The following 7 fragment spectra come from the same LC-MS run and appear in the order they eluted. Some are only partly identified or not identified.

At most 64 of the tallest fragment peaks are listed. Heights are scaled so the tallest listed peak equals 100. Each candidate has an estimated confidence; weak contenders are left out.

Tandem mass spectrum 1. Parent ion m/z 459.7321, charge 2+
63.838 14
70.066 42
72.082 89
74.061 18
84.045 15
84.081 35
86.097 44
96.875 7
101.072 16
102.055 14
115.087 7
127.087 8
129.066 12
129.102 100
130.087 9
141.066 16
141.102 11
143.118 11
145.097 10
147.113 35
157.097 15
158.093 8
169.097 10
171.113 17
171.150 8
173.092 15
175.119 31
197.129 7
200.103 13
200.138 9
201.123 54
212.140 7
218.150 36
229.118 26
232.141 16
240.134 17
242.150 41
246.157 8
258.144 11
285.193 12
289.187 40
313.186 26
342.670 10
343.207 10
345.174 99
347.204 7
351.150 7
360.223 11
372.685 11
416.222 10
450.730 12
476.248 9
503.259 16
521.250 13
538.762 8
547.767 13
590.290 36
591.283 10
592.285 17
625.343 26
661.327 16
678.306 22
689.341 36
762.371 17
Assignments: 175.12 y(1), 246.16 y(2), 521.25 y(4), 592.29 y(5), 689.34 y(6), 345.17 y(6)++, 229.12 b(2), 158.09 y(1)-NH3, 625.34 y(6)-CH4SO, 201.12 a(2), 70.07 imm. P, 72.08 imm. V, 84.05 imm. E-H2O, 101.07 imm. Q, 102.06 imm. E
Possible peptides:
* VEPAQM[Oxidation]AR at M+1 (almost certain, 99%)
Bond coverage: 5 of 7
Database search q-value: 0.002
Precursor neutral mass: 917.450 Da (M+1 peak)
Residues the ladder does not order: V1-E2, Q5-M6

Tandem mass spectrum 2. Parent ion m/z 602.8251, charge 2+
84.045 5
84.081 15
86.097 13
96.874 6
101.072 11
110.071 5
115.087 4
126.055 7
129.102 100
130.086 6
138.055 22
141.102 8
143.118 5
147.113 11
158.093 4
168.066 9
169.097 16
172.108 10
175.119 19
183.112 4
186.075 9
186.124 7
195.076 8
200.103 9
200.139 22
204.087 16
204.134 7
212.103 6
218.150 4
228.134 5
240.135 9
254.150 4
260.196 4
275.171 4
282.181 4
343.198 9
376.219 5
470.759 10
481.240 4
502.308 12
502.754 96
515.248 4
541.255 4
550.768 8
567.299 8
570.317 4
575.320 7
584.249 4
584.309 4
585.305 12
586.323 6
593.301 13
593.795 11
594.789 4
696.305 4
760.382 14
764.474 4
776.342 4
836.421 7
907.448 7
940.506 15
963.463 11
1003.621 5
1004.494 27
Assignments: 147.11 y(1), 218.15 y(2), 376.22 y(4), 836.42 y(8), 907.45 y(9), 1004.49 y(10), 502.75 y(10)++, 200.14 b(2), 129.10 y(1)-H2O, 130.09 y(1)-NH3, 940.51 y(10)-CH4SO, 470.76 y(10)-CH4SO++, 183.11 b(2)-NH3, 240.14 PAA internal, 84.05 imm. E-H2O, 84.08 imm. K-NH3, 86.10 imm. L/I
Possible peptides:
* AKPAAM[Oxidation]LEASAK at M+1 (almost certain, 99%)
Bond coverage: 6 of 11
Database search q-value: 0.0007
Precursor neutral mass: 1203.636 Da (M+1 peak)
Residues the ladder does not order: A1-K2, A5-E8, A9-S10

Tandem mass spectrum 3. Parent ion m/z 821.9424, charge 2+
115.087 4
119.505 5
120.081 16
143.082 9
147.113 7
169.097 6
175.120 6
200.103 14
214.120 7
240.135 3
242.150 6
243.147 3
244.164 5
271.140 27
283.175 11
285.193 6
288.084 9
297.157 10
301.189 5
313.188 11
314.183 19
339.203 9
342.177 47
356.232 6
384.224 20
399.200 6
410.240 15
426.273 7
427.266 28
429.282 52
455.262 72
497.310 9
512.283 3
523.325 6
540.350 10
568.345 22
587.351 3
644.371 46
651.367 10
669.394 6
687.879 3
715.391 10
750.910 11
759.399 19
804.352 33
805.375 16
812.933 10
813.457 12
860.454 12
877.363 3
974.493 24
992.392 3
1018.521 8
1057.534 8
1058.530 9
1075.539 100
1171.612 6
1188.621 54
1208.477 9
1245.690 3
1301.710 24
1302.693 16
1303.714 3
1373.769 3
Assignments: 147.11 y(1), 759.40 y(6), 860.45 y(7), 974.49 y(8), 1075.54 y(9), 1188.62 y(10), 1301.71 y(11), 715.39 y(13)++, 750.91 y(14)++, 143.08 b(2), 214.12 b(3), 271.14 b(4), 342.18 b(5), 455.26 b(6), 568.35 b(7), 669.39 b(8), 1057.53 y(9)-H2O, 115.09 a(2), 243.15 a(4), 314.18 a(5), 427.27 a(6), 540.35 a(7), 812.93 parent-H2O++, 200.10 AAG internal, 242.15 GAL internal, 313.19 AGAL internal, 1058.53 y(9)-H2O isotope
Possible peptides:
* AAAGALITNTNSQPK[Carboxymethyl]K (about even, 55%)
Precursor neutral mass: 1641.870 Da

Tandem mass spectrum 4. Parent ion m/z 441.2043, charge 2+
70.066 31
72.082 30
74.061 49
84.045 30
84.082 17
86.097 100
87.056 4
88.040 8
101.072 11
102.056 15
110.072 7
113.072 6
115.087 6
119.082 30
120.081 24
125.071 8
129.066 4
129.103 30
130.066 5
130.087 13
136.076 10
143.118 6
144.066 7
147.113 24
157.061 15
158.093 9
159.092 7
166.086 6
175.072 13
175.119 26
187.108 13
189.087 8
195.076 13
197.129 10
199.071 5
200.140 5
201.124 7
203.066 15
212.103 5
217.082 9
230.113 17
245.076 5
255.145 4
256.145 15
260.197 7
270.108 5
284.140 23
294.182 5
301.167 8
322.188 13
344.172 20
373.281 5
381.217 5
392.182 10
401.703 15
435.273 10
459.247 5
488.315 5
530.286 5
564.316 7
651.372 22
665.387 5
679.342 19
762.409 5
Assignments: 175.12 y(1), 322.19 y(2), 435.27 y(3), 564.32 y(4), 679.34 y(5), 203.07 b(2), 158.09 y(1)-NH3, 175.07 a(2), 84.05 imm. E-H2O, 86.10 imm. L/I, 88.04 imm. D, 102.06 imm. E, 120.08 imm. F
Possible peptides:
* SDDELFR (more likely than not, 80%)
Precursor neutral mass: 880.394 Da

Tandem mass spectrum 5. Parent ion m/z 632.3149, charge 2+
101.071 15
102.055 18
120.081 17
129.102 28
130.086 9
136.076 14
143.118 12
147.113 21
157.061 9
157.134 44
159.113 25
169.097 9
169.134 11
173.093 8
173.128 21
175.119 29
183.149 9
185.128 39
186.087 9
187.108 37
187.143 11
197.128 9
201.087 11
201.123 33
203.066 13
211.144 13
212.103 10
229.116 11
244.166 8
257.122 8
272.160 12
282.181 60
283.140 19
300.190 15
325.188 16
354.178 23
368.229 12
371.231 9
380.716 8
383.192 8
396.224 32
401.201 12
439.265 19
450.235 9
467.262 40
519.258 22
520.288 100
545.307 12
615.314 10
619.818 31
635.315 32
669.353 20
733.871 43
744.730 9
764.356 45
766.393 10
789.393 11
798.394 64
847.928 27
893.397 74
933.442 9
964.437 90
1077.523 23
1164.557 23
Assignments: 175.12 y(1), 520.29 y(4), 635.32 y(5), 764.36 y(6), 893.40 y(7), 964.44 y(8), 1077.52 y(9), 1164.56 y(10), 187.11 b(2), 300.19 b(3), 371.23 b(4), 169.10 b(2)-H2O, 282.18 b(3)-H2O, 159.11 a(2), 157.13 LA-CO internal, 173.09 AE-CO internal, 173.13 SL-CO internal, 185.13 LA internal, 201.09 AE internal, 201.12 SL internal, 272.16 SLA internal, 401.20 SLAE internal, 102.06 imm. E, 120.08 imm. F
Possible peptides:
* VSLAEEDPTFR (almost certain, 99%)
Precursor error: +0.8 ppm
Bond coverage: 8 of 10
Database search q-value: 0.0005
Precursor neutral mass: 1262.615 Da
Termini: one end was not made by the enzyme
Residues the ladder does not order: P8-F10

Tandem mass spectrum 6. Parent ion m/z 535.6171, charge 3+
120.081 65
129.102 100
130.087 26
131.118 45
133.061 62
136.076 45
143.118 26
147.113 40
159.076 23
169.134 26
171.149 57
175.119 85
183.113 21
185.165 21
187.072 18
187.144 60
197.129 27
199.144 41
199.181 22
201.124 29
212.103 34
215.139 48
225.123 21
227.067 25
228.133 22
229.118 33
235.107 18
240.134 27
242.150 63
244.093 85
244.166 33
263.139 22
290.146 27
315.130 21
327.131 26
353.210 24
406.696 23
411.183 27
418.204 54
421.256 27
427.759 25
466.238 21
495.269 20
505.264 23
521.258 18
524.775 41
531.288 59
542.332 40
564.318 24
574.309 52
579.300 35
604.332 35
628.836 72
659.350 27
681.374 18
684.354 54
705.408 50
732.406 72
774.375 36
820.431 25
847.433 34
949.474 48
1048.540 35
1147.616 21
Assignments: 147.11 y(1), 244.17 y(2), 495.27 y(4), 705.41 y(6), 353.21 y(6)++, 820.43 y(7), 949.47 y(8), 1048.54 y(9), 524.78 y(9)++, 1147.62 y(10), 574.31 y(10)++, 681.37 y(12)++, 244.09 b(2), 129.10 y(1)-H2O, 130.09 y(1)-NH3, 466.24 y(8)-H2O++, 227.07 b(2)-NH3, 327.13 b(3)-H2O
Possible peptides:
* DQTIVVEDPIH[Carbamidomethyl]GPK (more likely than not, 75%)
Precursor neutral mass: 1603.829 Da

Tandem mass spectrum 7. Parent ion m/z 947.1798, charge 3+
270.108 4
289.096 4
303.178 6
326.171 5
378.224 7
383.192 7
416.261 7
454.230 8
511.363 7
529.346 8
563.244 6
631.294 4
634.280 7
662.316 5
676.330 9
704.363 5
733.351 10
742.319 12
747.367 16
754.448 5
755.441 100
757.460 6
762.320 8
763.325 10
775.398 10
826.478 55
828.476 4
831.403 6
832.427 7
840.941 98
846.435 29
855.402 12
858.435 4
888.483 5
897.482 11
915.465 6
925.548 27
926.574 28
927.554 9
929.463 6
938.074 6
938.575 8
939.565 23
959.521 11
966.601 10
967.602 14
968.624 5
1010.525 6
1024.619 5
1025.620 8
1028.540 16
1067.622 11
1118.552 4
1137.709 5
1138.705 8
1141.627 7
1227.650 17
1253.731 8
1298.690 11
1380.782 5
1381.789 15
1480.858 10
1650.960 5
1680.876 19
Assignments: 303.18 y(2), 416.26 y(3), 529.35 y(4), 755.44 y(6), 378.22 y(6)++, 826.48 y(7), 939.57 y(8), 1067.62 y(9), 1227.65 y(10), 1298.69 y(11), 1680.88 y(15), 840.94 y(15)++, 897.48 y(16)++, 676.33 b(7), 747.37 b(8), 846.44 b(9), 959.52 b(10), 832.43 y(15)-NH3++, 888.48 y(16)-H2O++, 1028.54 b(11)-H2O, 1141.63 b(12)-H2O, 270.11 PN[Deamidated]G internal, 289.10 C[Carbamidomethyl]Q internal, 326.17 LPN[Deamidated] internal, 383.19 LPN[Deamidated]G internal, 454.23 PN[Deamidated]GLA internal
Possible peptides:
* IAAAADYAVLSLPN[Deamidated]GLAC[Carbamidomethyl]QLAPELLQR (highly likely, 90%)
Precursor error: +8.0 ppm
Bond coverage: 15 of 26
Precursor neutral mass: 2838.518 Da
Residues the ladder does not order: I1-Y7, P13-L16, P22-E23, Q26-R27

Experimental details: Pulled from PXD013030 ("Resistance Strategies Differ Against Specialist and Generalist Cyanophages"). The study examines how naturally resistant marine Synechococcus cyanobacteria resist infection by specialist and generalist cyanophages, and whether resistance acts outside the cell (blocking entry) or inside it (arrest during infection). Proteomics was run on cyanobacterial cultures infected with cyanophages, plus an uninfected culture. Recorded for this sample: organism: Synechococcus; treatment: cyanophage infection. Cleaved with trypsin. Acquired on Q Exactive with HCD.